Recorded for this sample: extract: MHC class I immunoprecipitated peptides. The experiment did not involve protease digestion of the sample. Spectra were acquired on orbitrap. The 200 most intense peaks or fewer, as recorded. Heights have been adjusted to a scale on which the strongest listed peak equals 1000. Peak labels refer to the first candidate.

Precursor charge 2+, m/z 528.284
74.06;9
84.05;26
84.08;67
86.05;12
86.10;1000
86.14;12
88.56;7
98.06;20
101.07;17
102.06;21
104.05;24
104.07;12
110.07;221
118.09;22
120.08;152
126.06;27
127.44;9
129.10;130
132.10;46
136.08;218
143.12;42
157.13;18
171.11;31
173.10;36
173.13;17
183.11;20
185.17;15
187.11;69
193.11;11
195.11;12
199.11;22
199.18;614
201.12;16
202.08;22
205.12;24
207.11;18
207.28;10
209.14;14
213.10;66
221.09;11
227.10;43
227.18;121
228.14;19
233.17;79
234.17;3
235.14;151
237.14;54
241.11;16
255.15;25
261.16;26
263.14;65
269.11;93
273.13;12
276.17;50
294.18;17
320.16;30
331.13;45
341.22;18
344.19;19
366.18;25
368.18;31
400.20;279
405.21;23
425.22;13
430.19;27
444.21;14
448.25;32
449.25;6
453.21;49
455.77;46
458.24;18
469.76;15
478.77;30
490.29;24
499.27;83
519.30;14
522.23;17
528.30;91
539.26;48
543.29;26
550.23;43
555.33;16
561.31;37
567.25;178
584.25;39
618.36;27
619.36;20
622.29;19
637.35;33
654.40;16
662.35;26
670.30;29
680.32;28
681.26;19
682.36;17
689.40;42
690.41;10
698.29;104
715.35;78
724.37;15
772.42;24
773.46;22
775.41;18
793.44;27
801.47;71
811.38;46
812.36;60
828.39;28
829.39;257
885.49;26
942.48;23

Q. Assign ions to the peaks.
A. y1 = 132.10 | y2 = 263.14 | y3 = 400.20 | y4 = 499.27 | y6 = 715.35 | y7 = 829.39 | y8 = 942.48 | b2 = 227.18 | b3 = 341.22 | y7-H2O = 811.38 | y7-NH3 = 812.36 | b7-H2O = 775.41 | a2 = 199.18 | int(NS) = 202.08 | int(VH-CO) = 209.14 | int(LN) = 228.14 | int(VH) = 237.14 | int(HM-CO) = 241.11 | int(HM) = 269.11 | int(NSE) = 331.13 | int(EVH) = 366.18 | int(VHM) = 368.18 | int(NSEV) = 430.19 | int(SEVH) = 453.21 | imm(E-H2O) = 84.05 | imm(L/I) = 86.10 | imm(E) = 102.06 | imm(M) = 104.05 | imm(H) = 110.07

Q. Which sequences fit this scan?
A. LLNSEVHML, 99%

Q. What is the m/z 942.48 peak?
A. Identity of m/z 942.48: y8 - the last 8 residues (LNSEVHML), charge 1+.

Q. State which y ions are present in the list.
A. y1, y2, y3, y4, y6, y7 and y8.

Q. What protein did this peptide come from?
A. DNA-directed RNA polymerase II subunit RPB4 (POLR2D, O15514), residues 32 to 40.